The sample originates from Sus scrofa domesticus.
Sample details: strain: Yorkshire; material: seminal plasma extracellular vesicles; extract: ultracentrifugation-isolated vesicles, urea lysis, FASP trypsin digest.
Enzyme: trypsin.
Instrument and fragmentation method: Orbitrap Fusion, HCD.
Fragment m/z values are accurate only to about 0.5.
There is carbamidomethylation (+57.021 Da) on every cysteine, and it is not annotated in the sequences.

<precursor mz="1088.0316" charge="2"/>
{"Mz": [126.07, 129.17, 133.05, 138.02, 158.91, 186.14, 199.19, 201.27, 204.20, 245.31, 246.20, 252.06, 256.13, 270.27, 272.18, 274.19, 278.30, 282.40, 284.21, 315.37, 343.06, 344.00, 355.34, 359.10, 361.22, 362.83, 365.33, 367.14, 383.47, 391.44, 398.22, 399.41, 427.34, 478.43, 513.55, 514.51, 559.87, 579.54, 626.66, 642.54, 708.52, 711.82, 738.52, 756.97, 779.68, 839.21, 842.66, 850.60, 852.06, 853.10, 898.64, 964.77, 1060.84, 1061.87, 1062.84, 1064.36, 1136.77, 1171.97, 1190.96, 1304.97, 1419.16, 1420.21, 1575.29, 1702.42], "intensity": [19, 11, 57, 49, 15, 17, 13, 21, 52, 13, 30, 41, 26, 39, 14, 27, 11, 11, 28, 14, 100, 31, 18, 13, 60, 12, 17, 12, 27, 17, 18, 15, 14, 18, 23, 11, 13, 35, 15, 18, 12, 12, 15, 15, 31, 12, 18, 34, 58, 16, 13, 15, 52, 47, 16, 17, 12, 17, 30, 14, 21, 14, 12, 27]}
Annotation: {"278.30": "y2", "391.44": "y3", "478.43": "y4", "579.54": "y5", "708.52": "y6", "779.68": "y7", "850.60": "y8", "1060.84": "y10", "1304.97": "y12", "201.27": "b2", "361.22": "b3", "129.17": "y1-H2O"}
Proposed peptide: VTCLPWNDEPLAAETSLMK
P(correct): 99%
Modifications: only the fixed ones
Calculated monoisotopic mass: 2174.0388 Da
Precursor error: +4.5 ppm
Bond coverage: 11 of 18
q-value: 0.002
Observed mass: 2174.049 Da
Order taken from the database: V1-T2, L4-N7, D8-E9, P10-L11, M18-K19